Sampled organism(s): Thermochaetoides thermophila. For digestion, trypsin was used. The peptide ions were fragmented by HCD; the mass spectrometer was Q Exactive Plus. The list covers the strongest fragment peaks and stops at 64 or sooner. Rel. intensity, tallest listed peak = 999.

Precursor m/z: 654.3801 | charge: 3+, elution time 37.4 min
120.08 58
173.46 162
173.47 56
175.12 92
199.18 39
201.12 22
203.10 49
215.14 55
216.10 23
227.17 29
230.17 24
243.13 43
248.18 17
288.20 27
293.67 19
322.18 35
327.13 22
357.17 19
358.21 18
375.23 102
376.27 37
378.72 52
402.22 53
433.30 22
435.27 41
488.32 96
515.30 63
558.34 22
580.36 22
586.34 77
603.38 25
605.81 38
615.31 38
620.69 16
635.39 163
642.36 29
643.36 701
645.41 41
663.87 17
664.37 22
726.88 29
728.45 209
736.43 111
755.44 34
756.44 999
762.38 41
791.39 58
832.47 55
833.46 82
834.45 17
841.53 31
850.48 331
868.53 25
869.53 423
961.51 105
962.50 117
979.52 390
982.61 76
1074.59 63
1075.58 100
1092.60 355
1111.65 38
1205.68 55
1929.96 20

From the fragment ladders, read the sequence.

For precursor m/z 654.3801 and charge 3+: neutral mass 1960.118 Da.

y ladder, starting at 19.018 for water plus a proton, read from the C-terminus:
y1 175.12: +156.10 = R
y2 288.20: +113.08 = L/I
y3 375.23: +87.03 = S
y4 488.32: +113.09 = L/I
y5 635.39: +147.07 = F
y6 736.43: +101.04 = T
y7 850.48: +114.05 = N
y8 979.52: +129.04 = E
y9 1092.60: +113.08 = L/I
y10 1205.68: +113.08 = L/I
Going from the last y ion to the whole peptide (MH+): 755.45 = residues not identified by this step

b ions in order from the N-terminus, measured from a proton (1.007):
b2 402.22: +401.21 = a mass that would fit D + G, after taking off the terminal +229.16
b3 515.30: +113.08 = L/I
b4 586.34: +71.04 = A
b5 643.36: +57.02 = G
b6 756.44: +113.08 = L/I
b7 869.53: +113.09 = L/I
b8 982.61: +113.08 = L/I
b9 1111.65: +129.04 = E

Partial sequence: [401.21 Da]LAGLLLENTFLSLR. L stands for leucine or isoleucine, which have the same mass.

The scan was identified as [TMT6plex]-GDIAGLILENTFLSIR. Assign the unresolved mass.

Gap 401.21 -> [TMT6plex]-GD (401.211)
Peptide mass: 1960.120 Da (calculated).

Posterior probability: 99%
Peak labels:
175.12	y1
288.20	y2
375.23	y3
488.32	y4
635.39	y5
736.43	y6
850.48	y7
979.52	y8
1092.60	y9
1205.68	y10
402.22	b2
515.30	b3
586.34	b4
643.36	b5
756.44	b6
869.53	b7
982.61	b8
1111.65	b9
358.21	y3-NH3
832.47	y7-H2O
833.46	y7-NH3
961.51	y8-H2O
962.50	y8-NH3
1074.59	y9-H2O
1075.58	y9-NH3
558.34	a4
728.45	a6
841.53	a7
199.18	int. LI-CO
201.12	int. LS
215.14	int. LE-CO
216.10	int. NT
227.17	int. LI
243.13	int. LE
357.17	int. LEN
120.08	Imm-F
230.17	intact tag